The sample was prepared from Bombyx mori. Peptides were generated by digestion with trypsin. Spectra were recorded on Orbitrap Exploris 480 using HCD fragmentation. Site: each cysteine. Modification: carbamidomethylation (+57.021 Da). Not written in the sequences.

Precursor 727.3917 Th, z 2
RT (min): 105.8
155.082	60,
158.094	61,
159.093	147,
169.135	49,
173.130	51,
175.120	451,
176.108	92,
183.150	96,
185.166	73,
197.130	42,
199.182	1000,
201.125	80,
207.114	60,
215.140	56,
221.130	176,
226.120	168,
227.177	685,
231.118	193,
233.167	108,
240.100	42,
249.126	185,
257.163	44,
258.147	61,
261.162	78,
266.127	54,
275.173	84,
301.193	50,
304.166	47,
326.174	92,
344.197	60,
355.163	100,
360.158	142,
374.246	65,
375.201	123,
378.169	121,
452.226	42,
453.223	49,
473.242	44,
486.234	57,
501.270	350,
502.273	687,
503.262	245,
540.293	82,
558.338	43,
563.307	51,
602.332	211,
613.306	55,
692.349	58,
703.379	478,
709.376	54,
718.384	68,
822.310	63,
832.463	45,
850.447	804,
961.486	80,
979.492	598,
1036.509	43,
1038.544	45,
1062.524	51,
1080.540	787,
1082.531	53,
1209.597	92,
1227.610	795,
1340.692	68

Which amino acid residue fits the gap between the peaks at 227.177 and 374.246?
For a gap of 147.069, the match is phenylalanine (F), with residue mass 147.068.

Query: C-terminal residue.
R, that is, arginine.

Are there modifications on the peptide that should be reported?
The answer is no.

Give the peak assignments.
199.18 [a2] | 850.45 [y7] | 1227.61 [y10] | 1080.54 [y9] | 227.18 [b2] | 979.49 [y8] | 703.38 [y6] | 175.12 [y1] | 503.26 [y4] | 602.33 [y5] | 249.13 [internal-FT] | 221.13 [internal-FT-28] | 360.16 [internal-FTE-18] | 375.20 [y3] | 378.17 [internal-FTE] | 233.17 [internal-LF-28] | 1209.60 [y10-18] | 961.49 [y8-18] | 201.13 [internal-TV] | 261.16 [internal-LF] | 718.38 [precursor-18^2] | 1340.69 [y11] | 374.25 [b3] | 158.09 [y1-17] | 486.23 [y4-17] | 1062.52 [y9-18] | 173.13 [internal-TV-28] | 304.17 [y2]

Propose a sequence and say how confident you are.
LLFTEFTVQAER
Confidence in the match: firm, 99%
Runners-up: none found